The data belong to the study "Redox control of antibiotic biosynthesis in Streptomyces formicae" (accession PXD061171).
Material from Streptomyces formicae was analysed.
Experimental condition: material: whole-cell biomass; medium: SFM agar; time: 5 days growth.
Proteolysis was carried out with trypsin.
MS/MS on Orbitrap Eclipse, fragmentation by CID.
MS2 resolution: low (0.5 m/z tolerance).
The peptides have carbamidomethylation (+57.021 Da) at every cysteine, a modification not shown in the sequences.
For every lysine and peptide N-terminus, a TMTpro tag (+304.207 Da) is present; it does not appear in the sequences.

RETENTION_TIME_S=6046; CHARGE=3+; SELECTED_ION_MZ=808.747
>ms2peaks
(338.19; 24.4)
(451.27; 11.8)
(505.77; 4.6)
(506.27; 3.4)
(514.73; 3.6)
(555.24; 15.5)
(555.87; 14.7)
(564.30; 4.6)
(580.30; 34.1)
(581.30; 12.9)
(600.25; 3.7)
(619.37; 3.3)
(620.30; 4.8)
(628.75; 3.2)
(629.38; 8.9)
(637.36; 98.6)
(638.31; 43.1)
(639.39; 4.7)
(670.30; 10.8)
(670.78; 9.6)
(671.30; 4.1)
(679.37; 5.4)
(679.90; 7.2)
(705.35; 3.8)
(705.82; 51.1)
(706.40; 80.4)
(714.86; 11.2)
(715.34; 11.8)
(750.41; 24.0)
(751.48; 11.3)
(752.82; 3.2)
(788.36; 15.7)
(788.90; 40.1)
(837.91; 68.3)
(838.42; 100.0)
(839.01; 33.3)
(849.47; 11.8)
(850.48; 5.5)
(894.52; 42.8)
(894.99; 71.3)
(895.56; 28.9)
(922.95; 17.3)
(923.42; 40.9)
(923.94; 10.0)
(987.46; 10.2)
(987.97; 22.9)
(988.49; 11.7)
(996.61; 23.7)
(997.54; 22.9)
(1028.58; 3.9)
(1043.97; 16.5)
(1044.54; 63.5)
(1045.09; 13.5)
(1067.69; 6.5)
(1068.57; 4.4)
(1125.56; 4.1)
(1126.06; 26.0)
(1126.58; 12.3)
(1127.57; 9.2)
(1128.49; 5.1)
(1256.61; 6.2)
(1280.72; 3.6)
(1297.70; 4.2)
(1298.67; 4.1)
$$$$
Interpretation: YDSADATVETAFVLGELYR, confident
Modified residues: only the fixed ones | Elemental formula: C103[13C]7H167N23[15N]2O36 | Theoretical neutral mass: 2423.2181 Da | Explained intensity: 53% | Bonds covered: 13 of 18 | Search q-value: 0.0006 | Organism: Streptomyces formicae | Observed mass: 2423.219 Da | Order not fixed by the main ion series: Y1-S3, A4-T7
Fragment ions:
- 637.36: y5+
- 837.91: b13++
- 705.82: b11-H2O++
- 638.31: y5+ 13C
- 894.52: b14++
- 923.42: b15++
- 580.30: y4+
- 1126.06: b18++
- 338.19: y2+
- 750.41: y6+
- 996.61: y8+
- 987.97: b16++
- 1043.97: b17++
- 788.36: b12++
- 555.24: a2+
- 581.30: y4+ 13C
- 715.34: b11++
- 849.47: y7+
- 451.27: y3+
- 751.48: y6+ 13C
- 670.30: b3+
- 670.78: b10-H2O++ or b10-NH3++
- 1067.69: y9+
- 1256.61: b9+
- 850.48: y7+ 13C
- 679.37: b10++
- 564.30: b8++
- 1068.57: y9+ 13C
- 1297.70: y11+
- 1298.67: y11+ 13C
- 1028.58: b7+
- 1280.72: y11-NH3+
- 619.37: y5-H2O+
- 628.75: b9++